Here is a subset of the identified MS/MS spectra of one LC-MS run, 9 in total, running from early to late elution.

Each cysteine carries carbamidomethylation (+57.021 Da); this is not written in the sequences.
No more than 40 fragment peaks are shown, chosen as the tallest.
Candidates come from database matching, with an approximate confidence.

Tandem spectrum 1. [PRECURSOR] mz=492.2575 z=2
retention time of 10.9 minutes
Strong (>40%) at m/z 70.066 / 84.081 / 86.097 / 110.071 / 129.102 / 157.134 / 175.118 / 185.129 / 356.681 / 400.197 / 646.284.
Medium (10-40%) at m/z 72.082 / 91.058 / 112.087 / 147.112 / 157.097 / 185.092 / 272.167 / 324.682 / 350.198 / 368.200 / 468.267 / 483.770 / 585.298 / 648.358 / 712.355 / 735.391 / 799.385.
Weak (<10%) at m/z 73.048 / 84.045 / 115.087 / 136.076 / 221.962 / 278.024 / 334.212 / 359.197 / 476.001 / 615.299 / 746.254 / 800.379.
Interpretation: AISPM(ox)GHVR
Probability: 0.99
Molecular formula: C41H70N14O12S
What each peak is: 70.066: P immonium; 72.082: V immonium; 86.097: L/I immonium; 110.071: H immonium; 112.087: R-NH3 immonium; 157.097: internal SP-CO; 157.134: a2; 175.118: y1; 185.092: internal SP; 185.129: b2; 324.682: y6-CH4SO²⁺; 356.681: y6²⁺; 368.200: y7-CH4SO²⁺; 400.197: y7²⁺; 468.267: y4; 615.299: y5; 648.358: y6-CH4SO; 712.355: y6; 735.391: y7-CH4SO; 799.385: y7

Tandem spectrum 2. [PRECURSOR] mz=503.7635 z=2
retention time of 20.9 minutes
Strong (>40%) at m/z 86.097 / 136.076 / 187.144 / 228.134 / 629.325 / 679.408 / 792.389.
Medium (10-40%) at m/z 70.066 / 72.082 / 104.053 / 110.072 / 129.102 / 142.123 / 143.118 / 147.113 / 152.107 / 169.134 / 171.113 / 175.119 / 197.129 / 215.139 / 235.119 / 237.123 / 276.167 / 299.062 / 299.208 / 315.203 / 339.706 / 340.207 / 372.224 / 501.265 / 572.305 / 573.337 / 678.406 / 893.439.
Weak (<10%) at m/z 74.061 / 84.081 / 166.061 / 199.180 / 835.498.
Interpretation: LTYGAEGPAK
Probability: 0.99
Molecular formula: C45H71N11O15
What each peak is: 70.066: P immonium; 74.061: T immonium; 84.081: K-NH3 immonium; 86.097: L/I immonium; 129.102: y1-H2O; 136.076: Y immonium; 147.113: y1; 187.144: a2; 197.129: b2-H2O; 215.139: b2; 315.203: y3; 372.224: y4; 501.265: y5; 572.305: y6; 629.325: y7; 792.389: y8; 893.439: y9

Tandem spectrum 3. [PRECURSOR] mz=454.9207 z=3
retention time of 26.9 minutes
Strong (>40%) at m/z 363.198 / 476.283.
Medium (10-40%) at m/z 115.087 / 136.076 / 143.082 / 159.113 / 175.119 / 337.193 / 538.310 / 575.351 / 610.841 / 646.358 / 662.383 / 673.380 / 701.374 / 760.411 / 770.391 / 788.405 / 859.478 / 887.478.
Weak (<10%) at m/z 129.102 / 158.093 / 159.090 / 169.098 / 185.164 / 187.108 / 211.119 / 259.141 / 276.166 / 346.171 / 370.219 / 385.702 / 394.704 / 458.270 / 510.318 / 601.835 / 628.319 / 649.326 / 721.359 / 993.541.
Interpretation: AAARPAYSVLSTR
Probability: 0.99
Molecular formula: C59H99N19O18
What each peak is: 115.087: a2; 136.076: Y immonium; 143.082: b2; 158.093: y1-NH3; 159.113: internal SV-CO; 169.098: internal PA; 175.119: y1; 187.108: internal SV; 259.141: y2-NH3; 276.166: y2; 346.171: y3-NH3; 363.198: y3; 370.219: b4; 385.702: b8-H2O²⁺; 394.704: b8²⁺; 458.270: y4-H2O; 476.283: y4; 510.318: a6; 538.310: b6; 575.351: y5; 601.835: y11-H2O²⁺; 610.841: y11²⁺; 646.358: y12²⁺; 662.383: y6; 673.380: a7; 701.374: b7; 760.411: a8; 770.391: b8-H2O; 788.405: b8; 859.478: a9; 887.478: b9; 993.541: y9

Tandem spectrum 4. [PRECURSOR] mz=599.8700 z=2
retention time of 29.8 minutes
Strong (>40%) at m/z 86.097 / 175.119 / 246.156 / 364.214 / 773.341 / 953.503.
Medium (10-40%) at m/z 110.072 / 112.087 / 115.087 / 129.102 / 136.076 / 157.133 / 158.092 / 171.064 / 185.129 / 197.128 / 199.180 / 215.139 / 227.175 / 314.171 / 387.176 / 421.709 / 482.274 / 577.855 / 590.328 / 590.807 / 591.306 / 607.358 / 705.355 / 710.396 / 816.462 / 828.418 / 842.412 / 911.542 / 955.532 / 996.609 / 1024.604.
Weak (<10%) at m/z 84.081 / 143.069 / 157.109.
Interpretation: ILREQITGLR
Probability: 0.90
Molecular formula: C52H95N17O15
What each peak is: 86.097: L/I immonium; 112.087: R-NH3 immonium; 157.109: y1-H2O; 158.092: y1-NH3; 175.119: y1; 199.180: a2; 227.175: b2; 816.462: y7; 911.542: b8; 955.532: y8-NH3; 1024.604: b9

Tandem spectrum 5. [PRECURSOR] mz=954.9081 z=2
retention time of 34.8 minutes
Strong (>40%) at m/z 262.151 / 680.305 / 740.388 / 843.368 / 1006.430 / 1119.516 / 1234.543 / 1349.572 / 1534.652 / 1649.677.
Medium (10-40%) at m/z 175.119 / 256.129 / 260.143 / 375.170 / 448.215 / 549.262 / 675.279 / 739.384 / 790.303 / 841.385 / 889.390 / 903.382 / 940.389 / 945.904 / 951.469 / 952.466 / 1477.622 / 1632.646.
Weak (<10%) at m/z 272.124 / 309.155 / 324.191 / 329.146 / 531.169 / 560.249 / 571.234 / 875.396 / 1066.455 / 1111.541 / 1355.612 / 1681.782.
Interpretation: MKDGQDDIYYMTGESR
Probability: 0.99
Molecular formula: C79H121N21O30S2
What each peak is: 175.119: y1; 260.143: b2; 262.151: y2; 375.170: b3; 448.215: y4; 549.262: y5; 560.249: b5; 675.279: b6; 680.305: y6; 790.303: b7; 843.368: y7; 875.396: a8; 889.390: y15²⁺; 903.382: b8; 945.904: parent-H2O²⁺; 1006.430: y8; 1066.455: b9; 1119.516: y9; 1234.543: y10; 1349.572: y11; 1477.622: y12; 1534.652: y13; 1632.646: y14-NH3; 1649.677: y14

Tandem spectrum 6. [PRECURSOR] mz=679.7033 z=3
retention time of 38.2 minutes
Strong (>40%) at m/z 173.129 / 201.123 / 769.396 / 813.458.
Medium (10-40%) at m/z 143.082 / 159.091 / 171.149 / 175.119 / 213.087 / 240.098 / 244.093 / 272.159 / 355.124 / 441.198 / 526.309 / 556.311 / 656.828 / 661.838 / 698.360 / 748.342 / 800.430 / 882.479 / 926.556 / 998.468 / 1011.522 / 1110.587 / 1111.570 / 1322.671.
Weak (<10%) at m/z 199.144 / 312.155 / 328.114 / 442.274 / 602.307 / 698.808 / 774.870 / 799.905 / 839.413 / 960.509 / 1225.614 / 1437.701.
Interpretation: VVSM(ox)VHQSNILGTVNPVAR
Probability: 0.90
Molecular formula: C87H149N27O27S
What each peak is: 171.149: a2; 175.119: y1; 199.144: b2; 442.274: y4; 556.311: y5; 813.458: y8; 926.556: y9; 960.509: y18-H2O²⁺; 998.468: b9; 1111.570: b10
Probably mixed in: SIAAEQDPDVEIAGDHLTR, charge 3, m/z 679.67; its peaks: 201.123: b2; 272.159: b3; 526.309: y4; 698.360: y6; 769.396: y7; 882.479: y8; 1011.522: y9; 1110.587: y10; 1225.614: y11; 1322.671: y12; 1437.701: y13

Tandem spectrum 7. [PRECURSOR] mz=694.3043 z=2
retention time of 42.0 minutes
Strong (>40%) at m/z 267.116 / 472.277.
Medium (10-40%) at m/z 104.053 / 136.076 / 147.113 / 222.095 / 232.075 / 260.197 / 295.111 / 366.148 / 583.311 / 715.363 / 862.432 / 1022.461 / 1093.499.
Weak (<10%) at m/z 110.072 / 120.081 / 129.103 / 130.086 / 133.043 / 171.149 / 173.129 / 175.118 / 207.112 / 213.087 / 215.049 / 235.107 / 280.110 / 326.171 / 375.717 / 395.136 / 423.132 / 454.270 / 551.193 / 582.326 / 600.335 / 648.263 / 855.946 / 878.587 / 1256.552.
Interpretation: MYACFDQPDLK
Probability: 0.90
Other candidates: M(ox)FACFDQPDLK [0.05]
The fragments do not clearly separate these candidates.
Molecular formula: C61H90N14O19S2
What each peak is under the best match: 104.053: M immonium; 120.081: F immonium; 129.103: y1-H2O; 130.086: y1-NH3; 133.043: C(cam) immonium; 136.076: Y immonium; 147.113: y1; 207.112: internal YA-CO; 213.087: internal PD; 232.075: internal AC; 235.107: internal YA; 260.197: y2; 267.116: a2; 295.111: b2; 326.171: internal PDL; 366.148: b3; 395.136: internal YAC; 423.132: internal CFD; 454.270: y4-H2O; 472.277: y4; 551.193: internal CFDQ; 582.326: y5-H2O; 583.311: y5-NH3; 600.335: y5; 715.363: y6; 862.432: y7; 1022.461: y8; 1093.499: y9; 1256.552: y10

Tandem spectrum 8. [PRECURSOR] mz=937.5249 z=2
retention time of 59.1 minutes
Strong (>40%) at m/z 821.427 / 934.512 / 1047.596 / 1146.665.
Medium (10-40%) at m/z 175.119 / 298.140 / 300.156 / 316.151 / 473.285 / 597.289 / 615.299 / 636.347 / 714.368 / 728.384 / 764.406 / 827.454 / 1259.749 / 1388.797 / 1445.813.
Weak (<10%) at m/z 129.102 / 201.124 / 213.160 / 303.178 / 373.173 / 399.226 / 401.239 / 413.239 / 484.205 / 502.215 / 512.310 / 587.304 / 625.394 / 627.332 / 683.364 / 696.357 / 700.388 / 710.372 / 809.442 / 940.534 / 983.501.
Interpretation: LSDLGELVILGQYGLQR
Probability: 0.99
Molecular formula: C84H140N22O26
What each peak is: 175.119: y1; 201.124: b2; 213.160: internal LV; 298.140: b3-H2O; 300.156: internal LGE; 303.178: y2; 316.151: b3; 373.173: internal SDLG; 399.226: internal GELV; 413.239: internal LGEL; 473.285: y4; 587.304: a6; 597.289: b6-H2O; 615.299: b6; 636.347: y5; 700.388: a7; 710.372: b7-H2O; 728.384: b7; 764.406: y6; 809.442: b8-H2O; 821.427: y7; 827.454: b8; 934.512: y8; 940.534: b9; 1047.596: y9; 1146.665: y10; 1259.749: y11; 1388.797: y12; 1445.813: y13

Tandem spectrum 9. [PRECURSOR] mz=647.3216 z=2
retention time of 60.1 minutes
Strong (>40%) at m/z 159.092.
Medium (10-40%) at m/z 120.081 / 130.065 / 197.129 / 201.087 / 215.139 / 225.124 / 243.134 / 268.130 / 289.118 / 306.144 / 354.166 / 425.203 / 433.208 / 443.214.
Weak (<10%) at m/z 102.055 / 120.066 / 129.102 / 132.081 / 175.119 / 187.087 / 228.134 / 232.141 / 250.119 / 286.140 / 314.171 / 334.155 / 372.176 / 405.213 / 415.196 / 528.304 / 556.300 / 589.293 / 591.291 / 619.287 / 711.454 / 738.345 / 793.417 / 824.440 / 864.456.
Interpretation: EIEALPSTFWT
Probability: 0.99
Molecular formula: C61H88N12O19
What each peak is: 102.055: a1; 120.066: y1; 120.081: F immonium; 159.092: W immonium; 201.087: internal EA; 215.139: a2; 225.124: b2-H2O; 243.134: b2; 268.130: internal PST-H2O; 286.140: internal PST; 306.144: y2; 314.171: internal IEA; 334.155: internal FW; 354.166: b3-H2O; 372.176: b3; 425.203: b4-H2O; 433.208: internal PSTF; 443.214: b4; 528.304: a5; 556.300: b5; 619.287: internal PSTFW; 738.345: y6

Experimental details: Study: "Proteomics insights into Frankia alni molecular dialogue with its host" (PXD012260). Species: Frankia alni ACN14a. Recorded for this sample: strain: ACN14a. The protein sample was treated with trypsin for digestion. Instrument = Q Exactive.